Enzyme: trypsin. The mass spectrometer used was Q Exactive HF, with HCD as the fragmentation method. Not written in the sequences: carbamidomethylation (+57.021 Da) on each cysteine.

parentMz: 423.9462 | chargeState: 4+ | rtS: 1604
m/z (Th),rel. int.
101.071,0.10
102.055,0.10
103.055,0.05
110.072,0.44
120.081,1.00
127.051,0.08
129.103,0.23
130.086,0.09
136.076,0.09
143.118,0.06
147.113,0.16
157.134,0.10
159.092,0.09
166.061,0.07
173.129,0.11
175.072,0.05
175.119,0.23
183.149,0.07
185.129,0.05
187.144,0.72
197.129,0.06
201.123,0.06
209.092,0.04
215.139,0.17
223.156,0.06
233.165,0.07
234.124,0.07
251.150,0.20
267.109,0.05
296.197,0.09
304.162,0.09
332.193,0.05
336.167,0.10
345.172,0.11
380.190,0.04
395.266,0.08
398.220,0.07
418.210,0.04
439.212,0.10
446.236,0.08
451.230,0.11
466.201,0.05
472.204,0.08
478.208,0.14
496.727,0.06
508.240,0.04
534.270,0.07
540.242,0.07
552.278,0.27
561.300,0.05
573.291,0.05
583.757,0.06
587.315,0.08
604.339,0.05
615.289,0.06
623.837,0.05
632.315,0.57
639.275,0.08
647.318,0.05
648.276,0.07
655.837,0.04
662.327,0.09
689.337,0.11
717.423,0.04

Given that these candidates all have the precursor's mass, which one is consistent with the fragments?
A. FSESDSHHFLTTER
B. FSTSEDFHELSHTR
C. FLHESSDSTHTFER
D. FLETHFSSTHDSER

FLHESSDSTHTFER, choice C. Matched fragment ions of the b and y series: 2 for A, 1 for B, 13 for C and 3 for D.

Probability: 0.99
Fragment annotation:
102.055 Imm-E
110.072 Imm-H
120.081 Imm-F
175.072 int(SS)
175.119 y(1)
223.156 int(LH-CO)
233.165 a(2)
251.150 int(LH)
267.109 int(HE)
304.162 y(2)
336.167 y(5)-H2O^2
345.172 y(5)^2
398.220 b(3)
439.212 y(7)^2
451.230 y(3)
478.208 y(12)^3
496.727 y(8)^2
534.270 y(4)-H2O
540.242 y(9)^2
552.278 y(4)
583.757 y(10)^2
639.275 y(11)-H2O^2
648.276 y(11)^2
689.337 y(5)